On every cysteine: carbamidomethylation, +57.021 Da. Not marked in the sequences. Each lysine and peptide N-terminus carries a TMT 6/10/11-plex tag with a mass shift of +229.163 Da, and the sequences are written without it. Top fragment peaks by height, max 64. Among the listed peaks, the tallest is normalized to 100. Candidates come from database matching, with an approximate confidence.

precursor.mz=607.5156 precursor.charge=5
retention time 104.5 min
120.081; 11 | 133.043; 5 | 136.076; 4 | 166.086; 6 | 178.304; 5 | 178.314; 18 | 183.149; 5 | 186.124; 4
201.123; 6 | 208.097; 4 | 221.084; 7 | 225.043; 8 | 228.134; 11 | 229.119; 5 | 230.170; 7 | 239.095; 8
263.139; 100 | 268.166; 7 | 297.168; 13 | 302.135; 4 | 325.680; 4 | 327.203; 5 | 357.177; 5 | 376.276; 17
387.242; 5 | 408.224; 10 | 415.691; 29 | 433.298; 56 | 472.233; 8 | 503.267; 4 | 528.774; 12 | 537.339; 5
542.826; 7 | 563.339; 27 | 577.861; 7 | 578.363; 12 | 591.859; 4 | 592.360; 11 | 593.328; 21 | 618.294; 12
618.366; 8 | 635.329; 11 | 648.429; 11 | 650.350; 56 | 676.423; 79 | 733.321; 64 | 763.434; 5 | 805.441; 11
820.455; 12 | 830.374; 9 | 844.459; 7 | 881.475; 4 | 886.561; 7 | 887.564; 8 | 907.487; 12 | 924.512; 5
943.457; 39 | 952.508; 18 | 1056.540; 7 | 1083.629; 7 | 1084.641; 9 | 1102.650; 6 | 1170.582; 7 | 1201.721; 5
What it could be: {"DGTDDPLLNVVQSESVDLSGLGCGK": "99%"}
Mods: only the fixed ones
Elemental formula: C122[13C]8H215N31[15N]2O47S
Calculated monoisotopic mass: 3032.5378 Da
Share of listed intensity explained: 41%
Backbone bonds with an ion: 14 of 24
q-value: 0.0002
Precursor neutral mass: 3032.542 Da
Order not fixed by the main ion series: D1-T3, V10-L18
Fragment annotation: y1 (376.276), y2 (433.298), y3 (593.328), y3^2 (297.168), y4 (650.350), y4^2 (325.680), y5 (763.434), y6 (820.455), y7 (907.487), b3 (503.267), b4 (618.294), b5 (733.321), b6 (830.374), b7 (943.457), b8 (1056.540), b9 (1170.582), GLG internal (228.134), SVD internal (302.135), LNV internal (327.203), PLLNV internal (537.339), imm C(cam) (133.043), intact tag (230.170)

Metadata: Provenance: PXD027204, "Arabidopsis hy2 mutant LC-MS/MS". The sample originates from Arabidopsis thaliana. Sample details: strain: Col-4; material: seedlings; genotype: wild type; medium: half-strength Murashige and Skoog, 1% sucrose, agar; fraction: 5. Digested with trypsin. Recorded with HCD fragmentation (instrument: Orbitrap Fusion Lumos).